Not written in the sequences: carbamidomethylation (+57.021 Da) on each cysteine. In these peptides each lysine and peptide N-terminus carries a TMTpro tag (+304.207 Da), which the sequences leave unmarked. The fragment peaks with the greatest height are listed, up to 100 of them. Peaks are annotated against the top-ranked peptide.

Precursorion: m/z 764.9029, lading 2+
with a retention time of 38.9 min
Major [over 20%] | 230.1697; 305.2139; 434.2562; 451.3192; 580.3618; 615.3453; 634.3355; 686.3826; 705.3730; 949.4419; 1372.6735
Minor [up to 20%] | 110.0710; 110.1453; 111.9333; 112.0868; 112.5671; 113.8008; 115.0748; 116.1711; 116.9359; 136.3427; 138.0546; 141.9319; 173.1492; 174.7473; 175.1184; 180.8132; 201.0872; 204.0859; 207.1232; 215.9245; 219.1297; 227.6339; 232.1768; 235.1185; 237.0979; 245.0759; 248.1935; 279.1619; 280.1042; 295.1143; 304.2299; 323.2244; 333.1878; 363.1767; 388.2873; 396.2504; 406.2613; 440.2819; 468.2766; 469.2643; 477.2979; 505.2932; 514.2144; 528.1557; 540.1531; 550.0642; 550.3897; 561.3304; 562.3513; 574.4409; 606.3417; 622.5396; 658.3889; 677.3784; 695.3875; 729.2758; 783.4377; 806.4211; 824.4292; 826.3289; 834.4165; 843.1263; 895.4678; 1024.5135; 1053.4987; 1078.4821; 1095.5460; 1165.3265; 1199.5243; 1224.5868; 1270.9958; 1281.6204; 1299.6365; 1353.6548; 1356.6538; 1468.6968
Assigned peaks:
451.3192,y_1 +K
580.3618,y_2 +E
695.3875,y_3 +D
824.4292,y_4 +E
895.4678,y_5 +A
1024.5135,y_6 +E
1095.5460,y_7 +A
434.2562,b_1 +E
505.2932,b_2 +A
634.3355,b_3 +E
705.3730,b_4 +A
834.4165,b_5 +E
949.4419,b_6 +D
1078.4821,b_7 +E
562.3513,y_2-H2O
677.3784,y_3-H2O
806.4211,y_4-H2O
406.2613,a_1
477.2979,a_2
606.3417,a_3
305.2139,intact tag
ID: EAEAEDEK
Match confidence: 99%
Modifications: only the fixed ones
Calculated mass: 1527.7914 Da
Precursor mass error: -0.1 ppm
Bond coverage: 7 of 7
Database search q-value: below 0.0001
Protein match: RUN and FYVE domain-containing protein 2 (Rufy2, Q8R4C2)
Location: 412-419
Measured neutral mass: 1527.791 Da
Order not shown by the fragments: none

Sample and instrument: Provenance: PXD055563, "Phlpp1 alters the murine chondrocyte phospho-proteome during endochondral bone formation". Species: Mus musculus. Experimental condition: material: chondrocytes; extract: total protein (unenriched); fraction: 05. The protein sample was treated with trypsin for digestion. Instrument for these spectra: Orbitrap Fusion Lumos.